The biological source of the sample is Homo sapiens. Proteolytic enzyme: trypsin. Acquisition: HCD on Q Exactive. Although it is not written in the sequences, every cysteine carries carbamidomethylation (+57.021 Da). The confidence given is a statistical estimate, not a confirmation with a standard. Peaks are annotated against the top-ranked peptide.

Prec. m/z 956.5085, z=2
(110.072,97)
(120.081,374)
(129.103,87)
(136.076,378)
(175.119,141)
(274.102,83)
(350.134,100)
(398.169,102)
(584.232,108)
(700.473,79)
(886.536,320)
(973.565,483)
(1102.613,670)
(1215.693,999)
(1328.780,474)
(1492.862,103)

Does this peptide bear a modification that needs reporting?
No modifications to list.

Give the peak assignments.
175.119 is y1 +R; 700.473 is y6; 886.536 is y8 +GE; 973.565 is y9 +S; 1102.613 is y10 +E; 1215.693 is y11 +I; 1328.780 is y12 +I; 274.102 is b3 +ADS; 584.232 is b5 +FY; 350.134 is int(DSF); 398.169 is int(SFY); 120.081 is immonium F; 136.076 is immonium Y

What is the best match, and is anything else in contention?
ADSFYIIESGEVSILIR
Posterior probability: 0.99

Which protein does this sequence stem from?
cAMP-dependent protein kinase type II-alpha regulatory subunit (PRKAR2A, P13861), residues 295 to 311.